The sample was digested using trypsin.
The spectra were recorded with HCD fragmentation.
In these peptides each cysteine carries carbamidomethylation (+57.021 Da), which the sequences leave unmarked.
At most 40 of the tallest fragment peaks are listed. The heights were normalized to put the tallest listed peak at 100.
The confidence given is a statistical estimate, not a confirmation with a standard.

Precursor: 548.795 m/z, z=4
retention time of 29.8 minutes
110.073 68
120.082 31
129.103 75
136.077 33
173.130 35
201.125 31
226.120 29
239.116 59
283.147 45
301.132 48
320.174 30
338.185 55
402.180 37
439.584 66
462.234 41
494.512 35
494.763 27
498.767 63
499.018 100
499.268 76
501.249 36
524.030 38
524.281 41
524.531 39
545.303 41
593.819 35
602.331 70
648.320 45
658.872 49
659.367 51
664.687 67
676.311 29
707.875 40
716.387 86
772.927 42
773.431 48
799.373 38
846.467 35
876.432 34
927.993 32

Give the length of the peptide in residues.
It has 18 residues.

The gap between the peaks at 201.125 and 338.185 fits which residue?
Gap of 137.060 observed, consistent with residue mass 137.059 for histidine (H).

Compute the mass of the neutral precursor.
With 1.00728 as the proton mass, (m/z − 1.00728) × 4 = 2191.151 Da.

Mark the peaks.
462.234	y4
545.303	y9 2+
602.331	y10 2+ +N
658.872	y11 2+ +L
439.584	y11 3+
716.387	y12 2+ +D
772.927	y13 2+ +I
846.467	y14 2+ +F
927.993	y15 2+ +Y
664.687	y16 3+ +H
498.767	y16 4+
524.030	y17 4+ +T
201.125	b2 +VT
338.185	b3 +H
501.249	b4 +Y
648.320	b5 +F
876.432	b7 +ID
129.103	y1-H2O
593.819	y10-NH3 2+
707.875	y12-NH3 2+
320.174	b3-H2O
173.130	a2
239.116	TH internal
301.132	HY internal
402.180	THY internal
110.073	imm H
120.082	imm F
136.077	imm Y
499.018	y16 4+ iso1
499.268	y16 4+ iso2
524.281	y17 4+ iso1
524.531	y17 4+ iso2
773.431	y13 2+ iso1

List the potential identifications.
VTHYFIDLNKKENKNSNK (almost certain)